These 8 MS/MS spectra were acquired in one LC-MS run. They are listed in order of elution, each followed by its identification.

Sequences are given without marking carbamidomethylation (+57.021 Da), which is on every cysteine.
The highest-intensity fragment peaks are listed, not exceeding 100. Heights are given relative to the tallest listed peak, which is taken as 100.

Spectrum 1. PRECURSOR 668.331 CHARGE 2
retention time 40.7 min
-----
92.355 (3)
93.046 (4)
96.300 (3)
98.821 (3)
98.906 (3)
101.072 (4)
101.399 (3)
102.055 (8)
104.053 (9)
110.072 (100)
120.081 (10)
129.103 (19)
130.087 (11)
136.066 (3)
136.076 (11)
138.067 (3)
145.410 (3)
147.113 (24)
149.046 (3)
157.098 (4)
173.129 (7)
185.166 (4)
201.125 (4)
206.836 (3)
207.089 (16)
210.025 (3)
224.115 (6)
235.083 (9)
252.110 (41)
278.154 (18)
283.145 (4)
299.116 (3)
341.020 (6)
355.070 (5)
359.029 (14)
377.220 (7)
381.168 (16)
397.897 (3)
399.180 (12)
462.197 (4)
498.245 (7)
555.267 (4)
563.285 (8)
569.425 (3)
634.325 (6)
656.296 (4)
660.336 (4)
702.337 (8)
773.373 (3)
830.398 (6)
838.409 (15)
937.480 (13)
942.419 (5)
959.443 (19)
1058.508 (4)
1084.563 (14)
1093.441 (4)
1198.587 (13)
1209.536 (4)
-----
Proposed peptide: HNFVGFAGEVMK (0.99)
Share of listed intensity explained: 75%
Bonds covered: 11 of 11
From protein: Ubiquitin carboxyl-terminal hydrolase (FUG_LOCUS331750, A0A4E9E9R6)
Observed mass: 1334.647 Da
Peak annotations: immonium E at 102.055, immonium M at 104.053, immonium H at 110.072, immonium F at 120.081, y(1)-H2O at 129.103, y(1)-NH3 at 130.087, y(1) at 147.113, int VG at 157.098, a(2) at 224.115, b(2)-NH3 at 235.083, b(2) at 252.110, y(2) at 278.154, y(3) at 377.220, b(3)-H2O at 381.168, b(3) at 399.180, b(4) at 498.245, b(5) at 555.267, y(5) at 563.285, y(6) at 634.325, b(6) at 702.337, b(7) at 773.373, b(8) at 830.398, y(8) at 838.409, y(9) at 937.480, b(9)-NH3 at 942.419, b(9) at 959.443, b(10) at 1058.508, y(10) at 1084.563, y(11) at 1198.587

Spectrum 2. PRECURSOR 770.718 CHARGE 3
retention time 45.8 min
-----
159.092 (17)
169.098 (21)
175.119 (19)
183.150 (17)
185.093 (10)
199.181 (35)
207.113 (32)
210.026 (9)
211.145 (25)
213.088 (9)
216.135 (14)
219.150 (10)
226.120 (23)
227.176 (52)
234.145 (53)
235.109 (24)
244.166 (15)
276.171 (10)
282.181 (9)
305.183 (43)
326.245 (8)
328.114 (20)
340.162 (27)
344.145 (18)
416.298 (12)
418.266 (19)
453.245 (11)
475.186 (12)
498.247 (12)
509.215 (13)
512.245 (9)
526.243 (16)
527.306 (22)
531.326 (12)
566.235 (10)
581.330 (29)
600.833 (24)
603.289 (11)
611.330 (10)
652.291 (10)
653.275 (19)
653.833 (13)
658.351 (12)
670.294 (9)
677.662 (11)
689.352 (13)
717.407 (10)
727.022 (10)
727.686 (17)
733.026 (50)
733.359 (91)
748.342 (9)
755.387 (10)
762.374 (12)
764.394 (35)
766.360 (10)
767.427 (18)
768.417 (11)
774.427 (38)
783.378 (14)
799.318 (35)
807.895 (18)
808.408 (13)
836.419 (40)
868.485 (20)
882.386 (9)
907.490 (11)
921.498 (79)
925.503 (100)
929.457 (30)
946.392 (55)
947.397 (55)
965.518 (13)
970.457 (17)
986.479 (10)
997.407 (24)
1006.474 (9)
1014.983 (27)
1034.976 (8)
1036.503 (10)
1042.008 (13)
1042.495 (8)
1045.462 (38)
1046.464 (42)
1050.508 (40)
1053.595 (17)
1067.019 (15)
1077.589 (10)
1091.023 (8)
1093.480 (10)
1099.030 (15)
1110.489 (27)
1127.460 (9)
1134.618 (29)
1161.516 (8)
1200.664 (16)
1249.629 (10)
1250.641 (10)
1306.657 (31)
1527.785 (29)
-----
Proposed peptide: IPAGNWGSPDDFKGTSVYLASK (0.99)
Share of listed intensity explained: 49%
Bonds covered: 18 of 21
Observed mass: 2309.132 Da
Peak annotations: immonium W at 159.092, a(2) at 183.150, b(2) at 211.145, y(2)-H2O at 216.135, int PAG at 226.120, y(2) at 234.145, b(3) at 282.181, y(3) at 305.183, int PDD at 328.114, int PAGN at 340.162, y(4) at 418.266, b(5) at 453.245, int PDDF at 475.186, int PAGNW at 526.243, y(10)++ at 527.306, y(5) at 581.330, y(11)++ at 600.833, y(12)++ at 658.351, y(21)+++ at 733.026, y(21)+++ 13C at 733.359, y(14)-H2O++ at 755.387, y(14)++ at 764.394, b(8)-NH3 at 766.360, y(7) at 767.427, b(8) at 783.378, y(15)++ at 807.895, y(16)++ at 836.419, y(8) at 868.485, y(9)-H2O at 907.490, y(9) at 925.503, y(17)++ at 929.457, y(18)++ at 986.479, y(19)-NH3++ at 1006.474, y(19)++ at 1014.983, y(20)-NH3++ at 1042.008, y(20)++ at 1050.508, y(10) at 1053.595, y(21)++ at 1099.030, b(11) at 1110.489, y(11) at 1200.664, y(14) at 1527.785

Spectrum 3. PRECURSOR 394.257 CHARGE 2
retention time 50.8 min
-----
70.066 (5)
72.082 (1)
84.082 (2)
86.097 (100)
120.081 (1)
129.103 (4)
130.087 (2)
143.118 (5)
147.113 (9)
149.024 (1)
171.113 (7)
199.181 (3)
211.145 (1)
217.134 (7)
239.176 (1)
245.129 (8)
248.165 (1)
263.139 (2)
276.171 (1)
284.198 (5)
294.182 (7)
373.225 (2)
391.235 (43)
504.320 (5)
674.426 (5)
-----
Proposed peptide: LGLIPFK (0.99)
Share of listed intensity explained: 96%
Bonds covered: 6 of 6
From protein: DNA-directed RNA polymerases I and III subunit RPAC1 (FUG_LOCUS431732, A0A2H3G1X3)
Observed mass: 786.499 Da
Peak annotations: immonium P at 70.066, immonium K-NH3 at 84.082, immonium L/I at 86.097, immonium F at 120.081, y(1)-H2O at 129.103, y(1)-NH3 at 130.087, a(2) at 143.118, y(1) at 147.113, b(2) at 171.113, int IP at 211.145, int PF-CO at 217.134, int PF at 245.129, y(2)-H2O at 276.171, b(3) at 284.198, y(2) at 294.182, y(3)-H2O at 373.225, y(3) at 391.235, y(4) at 504.320, y(6) at 674.426

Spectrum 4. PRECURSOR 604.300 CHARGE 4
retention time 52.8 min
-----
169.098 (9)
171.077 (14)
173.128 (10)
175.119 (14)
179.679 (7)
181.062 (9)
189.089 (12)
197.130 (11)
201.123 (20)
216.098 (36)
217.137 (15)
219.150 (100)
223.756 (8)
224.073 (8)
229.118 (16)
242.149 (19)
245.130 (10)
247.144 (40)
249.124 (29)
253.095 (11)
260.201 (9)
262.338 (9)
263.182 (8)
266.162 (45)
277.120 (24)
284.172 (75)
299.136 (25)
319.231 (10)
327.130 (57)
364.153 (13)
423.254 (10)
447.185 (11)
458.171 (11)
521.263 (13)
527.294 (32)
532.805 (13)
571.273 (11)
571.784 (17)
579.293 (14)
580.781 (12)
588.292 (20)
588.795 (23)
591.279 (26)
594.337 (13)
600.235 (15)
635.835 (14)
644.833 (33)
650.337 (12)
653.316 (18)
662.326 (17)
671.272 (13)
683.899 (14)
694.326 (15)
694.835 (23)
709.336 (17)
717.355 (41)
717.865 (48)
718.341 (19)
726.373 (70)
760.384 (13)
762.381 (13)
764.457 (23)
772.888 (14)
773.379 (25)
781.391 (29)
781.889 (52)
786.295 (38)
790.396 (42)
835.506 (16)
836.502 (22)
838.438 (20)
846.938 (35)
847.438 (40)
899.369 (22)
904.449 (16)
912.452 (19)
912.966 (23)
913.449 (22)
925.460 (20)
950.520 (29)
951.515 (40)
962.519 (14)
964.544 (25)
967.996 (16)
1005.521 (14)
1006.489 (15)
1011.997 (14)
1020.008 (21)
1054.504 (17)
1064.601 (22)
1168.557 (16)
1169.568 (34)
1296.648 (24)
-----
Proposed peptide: VFESGAMLQYLVDRYDKDHK (0.99)
Share of listed intensity explained: 43%
Bonds covered: 10 of 19
From protein: Glutathione S-transferase (FUG_LOCUS511876, A0A4U9EYM9)
Observed mass: 2413.171 Da
Peak annotations: int SGA at 216.098, a(2) at 219.150, b(2) at 247.144, y(2)-H2O at 266.162, y(2) at 284.172, int FES at 364.153, y(4) at 527.294, y(9)-H2O++ at 579.293, y(9)++ at 588.292, y(9)++ 13C at 588.795, b(6) at 591.279, y(10)-H2O++ at 635.835, y(10)++ at 644.833, y(11)-H2O++ at 717.355, y(11)-NH3++ at 717.865, y(11)++ at 726.373, y(12)-H2O++ at 781.391, y(12)-NH3++ at 781.889, y(12)++ at 790.396, y(13)-NH3++ at 838.438, y(13)++ at 846.938, y(13)++ 13C at 847.438, y(14)++ at 912.452, y(17)++ at 1020.008

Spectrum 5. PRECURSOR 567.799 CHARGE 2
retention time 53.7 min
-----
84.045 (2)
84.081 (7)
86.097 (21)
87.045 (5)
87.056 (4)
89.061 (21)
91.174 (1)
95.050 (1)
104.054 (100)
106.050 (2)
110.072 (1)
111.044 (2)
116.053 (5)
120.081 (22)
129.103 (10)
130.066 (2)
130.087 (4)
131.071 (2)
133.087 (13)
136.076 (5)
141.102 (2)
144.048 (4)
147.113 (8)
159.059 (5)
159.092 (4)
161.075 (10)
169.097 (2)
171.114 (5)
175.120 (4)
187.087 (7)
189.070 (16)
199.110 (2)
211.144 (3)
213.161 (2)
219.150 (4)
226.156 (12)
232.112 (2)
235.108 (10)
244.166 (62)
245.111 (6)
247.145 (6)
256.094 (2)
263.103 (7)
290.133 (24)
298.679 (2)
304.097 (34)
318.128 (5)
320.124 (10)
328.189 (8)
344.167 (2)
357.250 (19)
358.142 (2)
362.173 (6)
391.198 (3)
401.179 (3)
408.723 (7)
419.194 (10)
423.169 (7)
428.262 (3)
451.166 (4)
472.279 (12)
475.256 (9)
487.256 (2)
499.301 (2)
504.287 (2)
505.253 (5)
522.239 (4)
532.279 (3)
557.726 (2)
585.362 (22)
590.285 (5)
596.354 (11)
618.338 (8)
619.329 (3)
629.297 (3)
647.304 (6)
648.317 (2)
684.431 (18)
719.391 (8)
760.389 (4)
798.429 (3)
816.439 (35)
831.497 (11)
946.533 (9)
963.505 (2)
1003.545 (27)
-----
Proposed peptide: MGDFVLDLPK (0.99)
Share of listed intensity explained: 65%
Bonds covered: 9 of 9
Observed mass: 1133.583 Da
Peak annotations: immonium K-NH3 at 84.081, immonium L/I at 86.097, immonium M at 104.054, immonium F at 120.081, y(1)-H2O at 129.103, y(1)-NH3 at 130.087, y(1) at 147.113, a(2) at 161.075, b(2) at 189.070, int LP at 211.144, int VL at 213.161, int FV-CO at 219.150, y(2)-H2O at 226.156, int DF-CO at 235.108, y(2) at 244.166, int FV at 247.145, int DF at 263.103, b(3) at 304.097, int GDF at 320.124, int VLD at 328.189, y(3) at 357.250, int DFV at 362.173, int GDFV at 419.194, a(4) at 423.169, b(4) at 451.166, y(4) at 472.279, int DFVL at 475.256, y(5) at 585.362, y(6) at 684.431, y(7) at 831.497, y(8) at 946.533, y(9) at 1003.545

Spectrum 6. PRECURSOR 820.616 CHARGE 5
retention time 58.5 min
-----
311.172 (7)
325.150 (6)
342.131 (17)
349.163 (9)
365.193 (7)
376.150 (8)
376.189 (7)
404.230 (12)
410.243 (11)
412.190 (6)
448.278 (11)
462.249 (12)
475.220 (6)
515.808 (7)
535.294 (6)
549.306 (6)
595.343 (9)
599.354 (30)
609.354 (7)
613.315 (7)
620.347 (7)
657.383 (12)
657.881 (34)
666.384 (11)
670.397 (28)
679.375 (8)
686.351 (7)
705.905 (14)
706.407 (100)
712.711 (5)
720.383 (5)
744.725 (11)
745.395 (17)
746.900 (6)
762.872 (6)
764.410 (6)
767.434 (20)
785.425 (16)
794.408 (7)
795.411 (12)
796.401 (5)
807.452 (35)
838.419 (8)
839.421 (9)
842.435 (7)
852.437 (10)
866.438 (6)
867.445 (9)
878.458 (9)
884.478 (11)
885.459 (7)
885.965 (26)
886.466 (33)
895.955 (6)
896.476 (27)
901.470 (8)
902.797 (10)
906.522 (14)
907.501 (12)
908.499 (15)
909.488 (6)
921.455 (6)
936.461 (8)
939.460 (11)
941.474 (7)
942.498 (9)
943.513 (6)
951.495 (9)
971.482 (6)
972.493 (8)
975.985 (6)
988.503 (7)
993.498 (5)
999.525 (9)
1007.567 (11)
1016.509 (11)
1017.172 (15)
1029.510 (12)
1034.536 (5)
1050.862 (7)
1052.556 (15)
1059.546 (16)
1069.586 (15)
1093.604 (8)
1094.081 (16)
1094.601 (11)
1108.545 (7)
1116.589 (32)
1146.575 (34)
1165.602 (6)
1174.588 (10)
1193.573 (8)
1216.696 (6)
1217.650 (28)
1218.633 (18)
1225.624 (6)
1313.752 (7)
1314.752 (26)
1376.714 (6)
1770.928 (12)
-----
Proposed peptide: LSSWINHLTPEDPDYVPHNIPFSAEGLYVHAPVEVR (0.90)
Share of listed intensity explained: 34%
Bonds covered: 15 of 35
From protein: D-arabinono-1,4-lactone oxidase (FUG_LOCUS55292, A0A2H3FKY1)
Observed mass: 4098.044 Da
Peak annotations: int PED at 342.131, int PHN at 349.163, int INH at 365.193, int PDY at 376.150, y(7)++ at 404.230, int PHNI at 462.249, int PDYV at 475.220, y(9)++ at 535.294, y(5) at 599.354, y(11)++ at 620.347, y(6) at 670.397, y(13)++ at 720.383, y(20)+++ at 744.725, y(7) at 807.452, b(7) at 838.419, y(16)++ at 885.965, y(16)++ 13C at 886.466, y(24)+++ at 902.797, y(8) at 906.522, y(17)++ at 942.498, b(8) at 951.495, y(18)++ at 999.525, y(27)+++ at 1016.509, b(9)-H2O at 1034.536, b(9) at 1052.556, y(19)-NH3++ at 1059.546, y(9) at 1069.586, b(19)++ at 1108.545, y(20)++ at 1116.589, y(16) at 1770.928
Another precursor seems to contribute: VEFPVNVVNNEASYETAFSITK [z=3] - b(3) at 376.189, y(4) at 448.278, y(5) at 595.343, y(6) at 666.384, b(6) at 686.351, y(7) at 767.434, b(7) at 785.425, y(8) at 896.476, y(10) at 1146.575

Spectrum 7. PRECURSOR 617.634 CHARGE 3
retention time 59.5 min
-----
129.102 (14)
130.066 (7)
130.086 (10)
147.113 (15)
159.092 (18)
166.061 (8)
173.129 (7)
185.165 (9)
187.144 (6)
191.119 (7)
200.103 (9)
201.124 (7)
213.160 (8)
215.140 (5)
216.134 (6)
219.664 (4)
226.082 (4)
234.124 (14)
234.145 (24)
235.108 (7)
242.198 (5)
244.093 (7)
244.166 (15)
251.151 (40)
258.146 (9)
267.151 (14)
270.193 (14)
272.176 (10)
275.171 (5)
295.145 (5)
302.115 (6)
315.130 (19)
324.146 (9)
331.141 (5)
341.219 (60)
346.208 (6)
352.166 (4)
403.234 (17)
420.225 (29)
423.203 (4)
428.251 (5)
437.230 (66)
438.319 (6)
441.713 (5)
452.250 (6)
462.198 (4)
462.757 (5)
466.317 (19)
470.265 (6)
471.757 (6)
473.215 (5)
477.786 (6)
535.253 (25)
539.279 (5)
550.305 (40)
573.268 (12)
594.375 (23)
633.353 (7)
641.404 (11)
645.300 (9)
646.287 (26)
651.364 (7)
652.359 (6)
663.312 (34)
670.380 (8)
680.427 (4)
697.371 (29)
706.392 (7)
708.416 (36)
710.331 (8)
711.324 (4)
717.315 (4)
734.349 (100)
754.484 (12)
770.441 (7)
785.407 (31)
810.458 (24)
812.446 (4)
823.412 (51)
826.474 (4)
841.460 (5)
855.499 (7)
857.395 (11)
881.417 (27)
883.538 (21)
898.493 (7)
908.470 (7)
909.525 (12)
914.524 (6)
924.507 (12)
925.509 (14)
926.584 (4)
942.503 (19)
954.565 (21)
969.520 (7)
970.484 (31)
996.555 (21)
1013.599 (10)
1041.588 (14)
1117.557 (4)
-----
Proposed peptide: IHWITGDFFAQDWSK (0.99)
Share of listed intensity explained: 44%
Bonds covered: 11 of 14
Observed mass: 1849.880 Da
Peak annotations: y(1)-H2O at 129.102, y(1)-NH3 at 130.086, y(1) at 147.113, immonium W at 159.092, int IT-CO at 187.144, int AQ at 200.103, int IT at 215.140, y(2)-H2O at 216.134, y(2) at 234.145, int QD at 244.093, b(2) at 251.151, int FF-CO at 267.151, int FF at 295.145, int DW at 302.115, int AQD at 315.130, int HW at 324.146, y(3) at 420.225, b(3) at 437.230, int FAQD at 462.198, y(4) at 535.253, b(5)-H2O at 633.353, y(5)-H2O at 645.300, y(5)-NH3 at 646.287, b(5) at 651.364, y(5) at 663.312, y(6) at 734.349, b(7) at 823.412, y(7) at 881.417, b(8) at 970.484, b(9) at 1117.557
Another precursor seems to contribute: RIPVQNFSVIFFGAQK [z=3] - b(2) at 270.193, y(2) at 275.171, y(3) at 346.208, y(4) at 403.234, b(4) at 466.317, b(5) at 594.375, y(6) at 697.371, b(6) at 708.416, y(7) at 810.458, y(8) at 909.525, y(9) at 996.555, b(9) at 1041.588

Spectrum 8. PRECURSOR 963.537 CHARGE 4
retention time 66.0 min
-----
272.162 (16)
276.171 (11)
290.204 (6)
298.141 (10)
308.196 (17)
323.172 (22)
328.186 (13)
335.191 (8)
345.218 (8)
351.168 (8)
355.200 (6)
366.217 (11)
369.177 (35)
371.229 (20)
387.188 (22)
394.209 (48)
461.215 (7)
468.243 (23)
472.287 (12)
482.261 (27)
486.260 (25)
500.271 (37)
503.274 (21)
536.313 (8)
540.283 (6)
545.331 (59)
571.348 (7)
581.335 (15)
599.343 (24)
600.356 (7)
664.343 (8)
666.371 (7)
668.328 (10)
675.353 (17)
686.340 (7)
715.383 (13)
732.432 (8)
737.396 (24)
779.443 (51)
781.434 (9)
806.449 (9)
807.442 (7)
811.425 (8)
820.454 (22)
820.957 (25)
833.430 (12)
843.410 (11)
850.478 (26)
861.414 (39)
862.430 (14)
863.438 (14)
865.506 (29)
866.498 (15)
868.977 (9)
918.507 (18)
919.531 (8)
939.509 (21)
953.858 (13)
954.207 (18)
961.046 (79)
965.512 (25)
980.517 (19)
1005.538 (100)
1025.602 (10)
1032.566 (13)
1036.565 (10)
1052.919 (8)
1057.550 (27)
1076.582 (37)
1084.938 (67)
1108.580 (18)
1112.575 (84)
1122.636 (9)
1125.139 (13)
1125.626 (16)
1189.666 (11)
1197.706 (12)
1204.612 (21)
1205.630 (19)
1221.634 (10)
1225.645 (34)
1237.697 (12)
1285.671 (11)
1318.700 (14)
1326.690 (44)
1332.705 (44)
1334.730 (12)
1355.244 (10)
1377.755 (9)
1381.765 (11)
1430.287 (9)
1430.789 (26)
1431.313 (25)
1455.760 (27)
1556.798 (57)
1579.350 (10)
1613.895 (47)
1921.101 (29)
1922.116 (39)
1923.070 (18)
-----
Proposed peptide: VEVSALPPQAPPSWPVFKPPLPVVELAPEPHPLTSK (0.90)
Share of listed intensity explained: 46%
Bonds covered: 15 of 35
From protein: Prolyl 4-hydroxylase alpha subunit Fe(2+) 2OG dioxygenase domain-containing protein (FUG_LOCUS55320, A0A2H3GF40)
Observed mass: 3850.119 Da
Peak annotations: int SAL at 272.162, int APE at 298.141, int LPP at 308.196, int PPQ at 323.172, b(3) at 328.186, y(3) at 335.191, int VSAL at 371.229, int EVSA at 387.188, int PPQA at 394.209, int PEPH at 461.215, b(5)-H2O at 468.243, b(5) at 486.260, y(9)++ at 503.274, y(5) at 545.331, a(6) at 571.348, b(6)-H2O at 581.335, b(6) at 599.343, int PPSWPV at 664.343, y(7) at 779.443, y(15)++ at 807.442, y(26)+++ at 953.858, y(18)++ at 961.046, y(9) at 1005.538, y(10) at 1076.582, y(30)+++ at 1084.938, y(31)+++ at 1122.636, y(11) at 1189.666, y(12) at 1318.700, y(25)++ at 1381.765, y(26)++ at 1430.287, y(26)++ 13C at 1430.789, b(15) at 1556.798, y(15) at 1613.895, y(18) at 1921.101, y(18) 13C at 1922.116

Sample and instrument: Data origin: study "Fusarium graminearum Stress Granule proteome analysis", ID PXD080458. The biological source of the sample is Fusarium graminearum. Sample details: extract: stress granule-enriched fraction. The digest was prepared with trypsin. Mass spectrometer: Q Exactive.